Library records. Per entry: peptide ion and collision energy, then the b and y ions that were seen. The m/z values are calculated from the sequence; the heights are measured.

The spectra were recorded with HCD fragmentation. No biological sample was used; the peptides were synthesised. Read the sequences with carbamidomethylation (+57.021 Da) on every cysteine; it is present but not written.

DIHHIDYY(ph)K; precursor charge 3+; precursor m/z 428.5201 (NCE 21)
147.113 10 y1
229.118 50 b2
252.122 20 b4++
308.664 30 b5++
366.177 130 b3
391.162 40 y5++
459.691 130 y6++
503.236 150 b4
528.221 999 y7++
553.206 110 y3
584.763 20 y8++
668.233 170 y4
731.347 10 b6
781.317 60 y5
918.376 20 y6

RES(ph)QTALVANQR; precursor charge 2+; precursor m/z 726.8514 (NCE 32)
175.119 569 y1
286.151 999 b2
303.178 110 y2
417.220 240 y3
453.149 170 b3
483.226 639 b8++
488.258 539 y4
587.326 380 y5
700.410 310 y6
771.447 490 y7
866.377 210 b7
872.495 490 y8
965.445 370 b8
1000.553 839 y9
1036.482 180 b9
1167.552 230 y10

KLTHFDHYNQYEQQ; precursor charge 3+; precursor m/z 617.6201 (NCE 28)
147.076 719 y1
242.186 40 b2
275.135 90 y2
480.293 50 b4
521.759 80 b8++
578.780 190 b9++
642.810 919 b10++
724.341 739 b11++
788.863 999 b12++
852.892 849 b13++
879.447 60 b7
972.406 70 y7

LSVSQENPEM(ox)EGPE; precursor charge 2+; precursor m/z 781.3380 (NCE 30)
148.060 30 y1
201.123 60 b2
245.113 999 y2
300.192 10 b3
302.135 260 y3
387.224 40 b4
431.177 60 y4
515.282 60 b5
578.213 120 y5
644.325 60 b6
758.368 160 b7
804.308 549 y7
918.351 70 y8
984.463 30 b9
1131.499 20 b10
1260.541 30 b11
1262.484 20 y11
1317.563 60 b12